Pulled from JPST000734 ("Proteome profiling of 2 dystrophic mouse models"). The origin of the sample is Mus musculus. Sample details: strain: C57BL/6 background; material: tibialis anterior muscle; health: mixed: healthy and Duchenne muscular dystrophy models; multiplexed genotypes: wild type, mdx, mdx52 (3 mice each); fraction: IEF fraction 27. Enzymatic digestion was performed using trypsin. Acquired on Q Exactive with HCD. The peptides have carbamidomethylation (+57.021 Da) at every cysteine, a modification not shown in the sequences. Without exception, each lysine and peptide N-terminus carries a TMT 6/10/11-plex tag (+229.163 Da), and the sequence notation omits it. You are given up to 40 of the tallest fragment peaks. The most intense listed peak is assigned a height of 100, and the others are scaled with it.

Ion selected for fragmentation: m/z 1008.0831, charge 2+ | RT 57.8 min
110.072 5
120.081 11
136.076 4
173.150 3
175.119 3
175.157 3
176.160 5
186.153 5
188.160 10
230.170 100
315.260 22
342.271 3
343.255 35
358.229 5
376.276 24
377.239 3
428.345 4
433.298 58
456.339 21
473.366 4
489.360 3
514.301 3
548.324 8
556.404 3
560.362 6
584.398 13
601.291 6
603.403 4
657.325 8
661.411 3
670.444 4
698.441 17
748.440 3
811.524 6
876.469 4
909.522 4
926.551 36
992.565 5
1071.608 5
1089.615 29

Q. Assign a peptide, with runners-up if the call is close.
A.
- ILQNLDPPFSIDGK [secure, 99%]

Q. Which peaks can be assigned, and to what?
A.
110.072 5 unassigned
120.081 11 imm. F
136.076 4 unassigned
173.150 3 unassigned
175.119 3 unassigned
175.157 3 unassigned
176.160 5 unassigned
186.153 5 unassigned
188.160 10 unassigned
230.170 100 tag ion
315.260 22 a1
342.271 3 unassigned
343.255 35 b1
358.229 5 unassigned
376.276 24 y1
377.239 3 unassigned
428.345 4 a2
433.298 58 y2
456.339 21 b2
473.366 4 unassigned
489.360 3 unassigned
514.301 3 unassigned
548.324 8 y3
556.404 3 a3
560.362 6 unassigned
584.398 13 b3
601.291 6 unassigned
603.403 4 unassigned
657.325 8 internal PPFSID
661.411 3 y4
670.444 4 a4
698.441 17 b4
748.440 3 y5
811.524 6 b5
876.469 4 unassigned
909.522 4 b6-NH3
926.551 36 b6
992.565 5 y7
1071.608 5 y8-H2O
1089.615 29 y8

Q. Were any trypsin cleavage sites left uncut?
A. There are none.